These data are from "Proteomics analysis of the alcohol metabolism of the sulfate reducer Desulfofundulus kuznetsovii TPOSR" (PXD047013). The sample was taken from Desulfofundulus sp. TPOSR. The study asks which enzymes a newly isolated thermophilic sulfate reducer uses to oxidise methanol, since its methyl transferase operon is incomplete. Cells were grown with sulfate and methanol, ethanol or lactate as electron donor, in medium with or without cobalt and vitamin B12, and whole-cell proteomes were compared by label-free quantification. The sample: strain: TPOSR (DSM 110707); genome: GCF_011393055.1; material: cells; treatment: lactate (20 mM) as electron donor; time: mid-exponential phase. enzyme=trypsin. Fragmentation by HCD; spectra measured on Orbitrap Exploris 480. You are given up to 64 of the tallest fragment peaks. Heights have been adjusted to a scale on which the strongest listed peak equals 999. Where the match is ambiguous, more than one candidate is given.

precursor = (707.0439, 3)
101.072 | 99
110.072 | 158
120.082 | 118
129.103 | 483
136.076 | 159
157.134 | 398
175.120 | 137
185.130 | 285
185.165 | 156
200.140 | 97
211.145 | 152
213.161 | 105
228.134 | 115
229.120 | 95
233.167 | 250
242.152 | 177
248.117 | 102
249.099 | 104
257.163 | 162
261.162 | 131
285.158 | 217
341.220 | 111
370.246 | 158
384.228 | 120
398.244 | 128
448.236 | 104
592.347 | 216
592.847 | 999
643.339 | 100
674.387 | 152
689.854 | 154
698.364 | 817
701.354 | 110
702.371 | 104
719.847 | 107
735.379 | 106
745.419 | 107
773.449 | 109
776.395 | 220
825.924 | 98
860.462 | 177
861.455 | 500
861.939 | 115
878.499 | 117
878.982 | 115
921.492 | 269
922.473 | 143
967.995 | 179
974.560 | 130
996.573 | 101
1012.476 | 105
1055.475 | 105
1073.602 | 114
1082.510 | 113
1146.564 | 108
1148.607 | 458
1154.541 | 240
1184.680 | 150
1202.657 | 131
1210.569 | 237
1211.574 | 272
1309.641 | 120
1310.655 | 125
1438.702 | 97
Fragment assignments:
mz,ion
1082.51,y_9
1210.57,y_11 +GA
1309.64,y_12 +V
719.85,y_13++ +Q(deam)
776.40,y_14++ +I
825.92,y_15++ +V
968.00,y_19++
185.13,b_2 +LA
242.15,b_3 +G
398.24,b_5 +GV
129.10,y_1-H2O
157.13,a_2
370.25,a_5
1211.57,y_11 13C
1310.66,y_12 13C
Sequence: LAGGVAVIQ(deam)VGAATETEM(ox)KEK
Conf.: 0.98
PTMs: deamidation on Q9 and oxidation on M18; Formula: C90H155N23O33S; Calculated monoisotopic mass: 2118.0878 Da; Precursor error: +10.4 ppm; Bond coverage: 9 of 20; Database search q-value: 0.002